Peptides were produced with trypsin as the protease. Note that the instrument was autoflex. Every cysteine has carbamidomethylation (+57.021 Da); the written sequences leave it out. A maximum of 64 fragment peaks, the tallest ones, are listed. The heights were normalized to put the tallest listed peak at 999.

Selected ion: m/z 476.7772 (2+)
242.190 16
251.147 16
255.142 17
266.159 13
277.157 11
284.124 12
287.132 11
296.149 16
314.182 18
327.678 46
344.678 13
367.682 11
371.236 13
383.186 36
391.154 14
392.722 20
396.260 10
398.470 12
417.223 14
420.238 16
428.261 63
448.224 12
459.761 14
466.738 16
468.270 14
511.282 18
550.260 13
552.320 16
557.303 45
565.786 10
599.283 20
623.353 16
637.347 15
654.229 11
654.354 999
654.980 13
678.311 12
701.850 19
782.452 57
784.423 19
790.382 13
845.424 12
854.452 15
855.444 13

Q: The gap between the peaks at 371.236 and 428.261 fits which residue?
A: A residue mass of 57.021, that of glycine (G), matches the observed gap of 57.025.

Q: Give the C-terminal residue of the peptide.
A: Arginine [R].

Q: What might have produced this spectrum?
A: GLKPEGVPR (almost certain)

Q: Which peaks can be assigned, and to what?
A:
- 255.142: y2-NH3
- 284.124: internal PEG
- 327.678: y6++
- 371.236: y3
- 396.260: b4
- 428.261: y4
- 468.270: precursor-NH3++
- 557.303: y5
- 654.354: y6
- 782.452: y7

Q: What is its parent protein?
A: Sodium/potassium-transporting ATPase subunit beta-3 (ATP1B3, P54709), residues 180 to 188.

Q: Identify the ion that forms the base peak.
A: The peak at m/z 654.354 belongs to y6, i.e. the last 6 residues (PEGVPR), charge 1+.

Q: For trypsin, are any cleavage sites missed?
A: It has none.

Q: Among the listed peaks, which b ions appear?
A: b4.